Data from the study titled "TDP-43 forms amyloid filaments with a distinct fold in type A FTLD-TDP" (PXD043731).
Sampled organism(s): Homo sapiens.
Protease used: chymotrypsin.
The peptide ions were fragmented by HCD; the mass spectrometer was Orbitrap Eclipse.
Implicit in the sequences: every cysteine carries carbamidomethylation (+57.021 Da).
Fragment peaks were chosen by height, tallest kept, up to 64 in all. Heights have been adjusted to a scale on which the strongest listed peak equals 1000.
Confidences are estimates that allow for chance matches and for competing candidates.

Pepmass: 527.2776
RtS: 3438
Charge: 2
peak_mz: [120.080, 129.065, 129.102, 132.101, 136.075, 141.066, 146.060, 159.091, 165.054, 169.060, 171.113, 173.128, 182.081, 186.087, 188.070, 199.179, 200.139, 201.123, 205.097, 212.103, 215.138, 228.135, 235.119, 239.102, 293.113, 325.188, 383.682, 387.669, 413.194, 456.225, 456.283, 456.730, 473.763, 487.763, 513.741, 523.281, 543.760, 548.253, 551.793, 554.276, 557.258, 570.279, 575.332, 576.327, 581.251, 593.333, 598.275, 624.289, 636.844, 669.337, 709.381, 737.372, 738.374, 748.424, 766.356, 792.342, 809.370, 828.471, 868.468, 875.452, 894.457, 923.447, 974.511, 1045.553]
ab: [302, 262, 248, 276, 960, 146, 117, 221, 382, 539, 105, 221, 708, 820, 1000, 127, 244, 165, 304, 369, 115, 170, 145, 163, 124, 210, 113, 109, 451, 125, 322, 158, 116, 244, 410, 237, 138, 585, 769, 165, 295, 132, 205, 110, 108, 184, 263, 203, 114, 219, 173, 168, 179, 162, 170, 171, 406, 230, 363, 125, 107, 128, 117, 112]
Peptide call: GQFQHPNIL
P(correct): 0.99
Calculated mass: 1052.5403 Da; Precursor mass error: +0.3 ppm; Source protein: Ephrin type-B receptor 6 (EPHB6, O15197); Protein positions: 724-732; Taxon: Homo sapiens
Interpreted peaks: 186.087: b2, 169.060: b2-NH3, 413.194: internal FQH, 809.370: b7, 868.468: y7, 456.283: y4, 120.080: imm. F, 132.101: y1, 598.275: b5, 325.188: internal PNI, 593.333: y5, 792.342: b7-NH3, 570.279: a5, 581.251: b5-NH3